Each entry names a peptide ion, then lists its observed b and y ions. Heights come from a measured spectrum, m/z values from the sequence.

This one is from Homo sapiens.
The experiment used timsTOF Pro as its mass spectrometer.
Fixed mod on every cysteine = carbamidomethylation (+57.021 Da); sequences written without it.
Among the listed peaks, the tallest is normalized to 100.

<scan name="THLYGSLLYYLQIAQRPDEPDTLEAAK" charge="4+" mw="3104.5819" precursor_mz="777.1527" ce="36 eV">
<MZ>352.198 386.703 418.230 443.245 515.261 524.777 572.283 606.308 632.361 659.315 671.336 726.880 735.365 747.388 770.884 772.399 827.426 844.441 882.970 885.483 891.455 947.997 973.484 1029.529 1048.546 1111.060 1185.563 1211.609</MZ>
<intensity>41 49 45 44 31 59 17 51 61 29 7 34 57 38 100 66 69 30 44 65 88 30 14 29 43 26 26 7</intensity>
<ann>"b3" "b7^2" "y4" "b8^2" "b4" "b9^2" "b5" "b10^2" "y6" "b6" "y12^2" "b12^2" "y13^2" "y7" "y14^2" "b7" "y15^2" "y8" "b15^2" "b8" "y16^2" "y17^2" "y9" "y18^2" "b9" "y19^2" "y11" "b10"</ann>
</scan>

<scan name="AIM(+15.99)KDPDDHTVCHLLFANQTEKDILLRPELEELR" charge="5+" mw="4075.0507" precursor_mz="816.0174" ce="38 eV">
<MZ>288.203 332.164 417.246 443.237 460.259 520.229 521.288 546.288 570.753 575.286 577.830 620.287 659.372 690.914 748.428 768.832 787.365 812.475 825.374 876.996 881.916 885.468 902.392 927.520 955.450 990.969 991.549 1039.451 1047.990 1048.571 1084.089 1140.499 1154.653 1157.624 1214.166 1227.065 1270.708 1399.598</MZ>
<intensity>64 27 49 28 28 30 100 6 50 86 34 67 12 76 12 31 17 36 27 22 30 28 6 25 30 23 42 23 22 33 35 17 6 35 54 34 33 6</intensity>
<ann>"y2" "b3" "y3" "y7^2" "b4" "b9^2" "y8^2" "y4" "b10^2" "b5" "y9^2" "b11^2" "y5" "y11^2" "y12^2" "b13^2" "b7" "y13^2" "b14^2" "y14^2" "b15^2" "y7" "b8" "y15^2" "b16^2" "b17^2" "y16^2" "b9" "b18^2" "y17^2" "y18^2" "b10" "y9" "y19^2" "y20^2" "b21^2" "y21^2" "b12"</ann>
</scan>

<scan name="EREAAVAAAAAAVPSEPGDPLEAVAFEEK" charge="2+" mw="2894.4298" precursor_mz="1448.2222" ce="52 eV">
<MZ>405.198 623.304 793.409 869.448 1011.522 1132.589</MZ>
<intensity>59 100 92 92 92 90</intensity>
<ann>"y3" "y5" "y7" "b9" "b11" "y10"</ann>
</scan>

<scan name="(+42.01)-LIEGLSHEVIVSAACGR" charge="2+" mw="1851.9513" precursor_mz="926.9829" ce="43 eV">
<MZ>232.140 269.186 392.171 398.229 455.250 463.208 534.245 568.334 621.277 655.366 720.346 792.425 833.430 921.468 932.498 1020.536 1061.541 1133.620 1198.600 1232.688 1285.632 1455.737 1461.795 1584.780</MZ>
<intensity>63 77 82 70 100 56 30 52 50 89 54 43 68 66 61 73 43 82 56 46 13 59 16 12</intensity>
<ann>"y2" "b2" "y3" "b3" "b4" "y4" "y5" "b5" "y6" "b6" "y7" "b7" "y8" "b8" "y9" "b9" "y10" "b10" "y11" "b11" "y12" "y14" "b14" "y15"</ann>
</scan>

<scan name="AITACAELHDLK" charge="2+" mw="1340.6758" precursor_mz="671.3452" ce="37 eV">
<MZ>260.197 286.176 357.213 375.224 512.283 517.244 588.281 625.367 717.324 754.409 825.446 967.467 985.477 1056.514 1082.494 1157.562</MZ>
<intensity>43 17 15 35 100 4 11 48 16 21 51 21 91 19 9 21</intensity>
<ann>"y2" "b3" "b4" "y3" "y4" "b5" "b6" "y5" "b7" "y6" "y7" "b9" "y8" "y9" "b10" "y10"</ann>
</scan>

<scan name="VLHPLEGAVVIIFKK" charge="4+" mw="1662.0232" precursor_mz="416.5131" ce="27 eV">
<MZ>350.219 422.276 535.360 648.444 746.420 747.513 817.457 846.581 916.525</MZ>
<intensity>78 72 57 94 100 79 84 33 78</intensity>
<ann>"b3" "y3" "y4" "y5" "b7" "y6" "b8" "y7" "b9"</ann>
</scan>

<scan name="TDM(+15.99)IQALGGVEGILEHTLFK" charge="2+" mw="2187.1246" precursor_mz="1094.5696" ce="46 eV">
<MZ>364.117 477.201 508.313 605.260 645.372 676.297 846.403 887.499 903.424 1057.604</MZ>
<intensity>67 74 13 100 81 83 54 55 31 64</intensity>
<ann>"b3" "b4" "y4" "b5" "y5" "b6" "b8" "y7" "b9" "y9"</ann>
</scan>

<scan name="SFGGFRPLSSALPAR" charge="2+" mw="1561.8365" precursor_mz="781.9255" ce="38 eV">
<MZ>292.129 343.209 456.293 496.219 527.330 614.362 652.320 701.394 814.478 911.531 1107.558 1220.642</MZ>
<intensity>100 71 36 21 15 7 54 49 27 47 16 54</intensity>
<ann>"b3" "y3" "y4" "b5" "y5" "y6" "b6" "y7" "y8" "y9" "b11" "b12"</ann>
</scan>

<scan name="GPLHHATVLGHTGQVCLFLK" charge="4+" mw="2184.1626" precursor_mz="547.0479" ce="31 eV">
<MZ>260.197 405.224 407.222 407.265 492.275 520.349 533.292 542.283 560.804 601.821 611.328 613.320 630.332 639.839 680.380 703.868 714.368 736.408 753.402 779.448 813.437 822.451 833.418 889.960 907.507 926.521 964.528 983.542 1065.576 1372.741</MZ>
<intensity>58 53 51 100 28 48 45 54 52 64 61 47 16 52 57 22 40 34 38 39 52 11 46 47 44 20 43 19 52 23</intensity>
<ann>"y2" "b4" "b8^2" "y3" "b10^2" "y4" "y9^2" "b5" "b11^2" "y10^2" "b12^2" "b6" "y11^2" "b13^2" "y5" "b14^2" "b7" "y13^2" "b15^2" "y6" "b8" "y15^2" "b16^2" "b17^2" "y7" "b9" "y8" "b10" "y9" "y12"</ann>
</scan>

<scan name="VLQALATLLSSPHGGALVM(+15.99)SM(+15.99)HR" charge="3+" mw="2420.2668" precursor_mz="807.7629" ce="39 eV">
<MZ>213.160 312.178 341.218 412.255 525.340 545.760 546.245 596.377 614.290 662.816 666.388 693.281 697.424 706.332 749.848 792.349 806.390 810.508 862.932 905.433 913.456 923.592 948.975 976.470 1005.517 1033.492 1041.035 1090.513 1105.064 1227.572 1324.625 1411.657 1611.773</MZ>
<intensity>35 22 41 83 26 25 12 55 37 29 20 32 46 45 70 20 37 11 29 24 30 29 100 20 47 24 65 20 12 21 5 17 11</intensity>
<ann>"b2" "y2" "b3" "b4" "b5" "y10^2" "y4" "b6" "y11^2" "y12^2" "b13^2" "y5" "b7" "y13^2" "y14^2" "y6" "y15^2" "b8" "y16^2" "y7" "y17^2" "b9" "y18^2" "y8" "y19^2" "y9" "y20^2" "y10" "y21^2" "y11" "y12" "y13" "y15"</ann>
</scan>

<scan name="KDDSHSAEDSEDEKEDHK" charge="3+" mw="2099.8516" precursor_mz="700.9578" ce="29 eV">
<MZ>284.172 359.156 393.193 515.228 528.241 583.247 601.234 787.316 851.837 871.859 900.406 909.351 977.880 985.386 986.886 1231.507</MZ>
<intensity>51 36 68 72 63 42 81 79 36 56 42 89 77 10 100 10</intensity>
<ann>"y2" "b3" "y6^2" "y8^2" "y4" "b5" "b11^2" "b14^2" "b15^2" "y15^2" "y7" "b16^2" "b17^2" "b9" "y17^2" "y10"</ann>
</scan>